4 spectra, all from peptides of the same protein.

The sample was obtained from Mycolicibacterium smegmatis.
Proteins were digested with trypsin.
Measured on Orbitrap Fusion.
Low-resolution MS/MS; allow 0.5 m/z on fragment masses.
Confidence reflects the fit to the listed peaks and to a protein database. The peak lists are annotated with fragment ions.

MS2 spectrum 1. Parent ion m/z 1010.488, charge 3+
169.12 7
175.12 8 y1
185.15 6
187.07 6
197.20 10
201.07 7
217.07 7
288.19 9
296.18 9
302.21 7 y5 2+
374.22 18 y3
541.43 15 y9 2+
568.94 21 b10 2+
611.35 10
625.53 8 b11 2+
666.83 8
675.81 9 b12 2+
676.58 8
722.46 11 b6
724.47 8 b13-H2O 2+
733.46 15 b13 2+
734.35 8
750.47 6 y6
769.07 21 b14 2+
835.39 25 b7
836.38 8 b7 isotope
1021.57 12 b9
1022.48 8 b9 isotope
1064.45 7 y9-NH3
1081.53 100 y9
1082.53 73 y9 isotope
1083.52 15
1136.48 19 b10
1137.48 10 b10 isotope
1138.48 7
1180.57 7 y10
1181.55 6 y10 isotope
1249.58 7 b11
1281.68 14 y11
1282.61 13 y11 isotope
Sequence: RDAESYLGEDITDAVITVPAYFNDAQR 0.99

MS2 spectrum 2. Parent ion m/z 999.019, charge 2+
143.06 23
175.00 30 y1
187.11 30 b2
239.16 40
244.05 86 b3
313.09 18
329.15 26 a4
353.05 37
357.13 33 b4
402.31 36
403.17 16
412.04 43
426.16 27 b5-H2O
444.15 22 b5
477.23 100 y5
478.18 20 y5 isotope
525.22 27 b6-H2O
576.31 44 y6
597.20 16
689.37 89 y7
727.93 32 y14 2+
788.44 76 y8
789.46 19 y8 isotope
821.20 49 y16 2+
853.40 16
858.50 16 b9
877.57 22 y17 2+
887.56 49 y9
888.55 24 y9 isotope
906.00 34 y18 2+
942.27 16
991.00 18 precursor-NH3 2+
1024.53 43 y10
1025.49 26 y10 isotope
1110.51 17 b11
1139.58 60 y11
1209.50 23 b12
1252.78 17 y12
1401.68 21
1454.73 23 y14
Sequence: DAGISVSDIDHVVLVGGSTR 0.99

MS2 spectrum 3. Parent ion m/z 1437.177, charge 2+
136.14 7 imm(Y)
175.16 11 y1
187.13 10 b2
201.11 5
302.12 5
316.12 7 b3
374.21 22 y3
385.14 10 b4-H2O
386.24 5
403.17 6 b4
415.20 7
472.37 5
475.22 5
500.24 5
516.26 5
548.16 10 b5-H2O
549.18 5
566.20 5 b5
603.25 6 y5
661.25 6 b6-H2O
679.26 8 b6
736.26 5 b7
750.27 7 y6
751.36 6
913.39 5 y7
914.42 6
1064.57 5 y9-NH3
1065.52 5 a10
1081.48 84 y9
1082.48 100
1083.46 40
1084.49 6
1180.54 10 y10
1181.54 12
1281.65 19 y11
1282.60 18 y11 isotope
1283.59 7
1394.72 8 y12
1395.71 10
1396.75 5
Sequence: DAESYLGEDITDAVITVPAYFNDAQR 0.99

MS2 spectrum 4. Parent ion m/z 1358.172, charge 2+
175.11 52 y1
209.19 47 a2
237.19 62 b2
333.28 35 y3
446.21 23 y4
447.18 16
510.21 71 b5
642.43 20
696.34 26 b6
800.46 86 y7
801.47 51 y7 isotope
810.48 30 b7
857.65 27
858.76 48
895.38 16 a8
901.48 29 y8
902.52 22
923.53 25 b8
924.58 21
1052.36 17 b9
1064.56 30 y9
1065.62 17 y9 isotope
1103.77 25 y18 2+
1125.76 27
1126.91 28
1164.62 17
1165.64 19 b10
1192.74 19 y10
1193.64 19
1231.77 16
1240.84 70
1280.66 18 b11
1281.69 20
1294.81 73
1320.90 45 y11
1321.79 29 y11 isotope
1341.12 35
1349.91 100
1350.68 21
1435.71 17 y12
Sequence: HVGTDWNIEIDDKKYTPQEISAR 0.99

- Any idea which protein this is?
  Chaperone protein DnaK (dnaK, A0QQC8).

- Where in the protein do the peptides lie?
  HVGTDWNIEIDDKKYTPQEISAR (72-94), RDAESYLGEDITDAVITVPAYFNDAQR (101-127), DAESYLGEDITDAVITVPAYFNDAQR (102-127), DAGISVSDIDHVVLVGGSTR (299-318).

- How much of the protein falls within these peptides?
  Sequence coverage: 70/622 residues, 11%.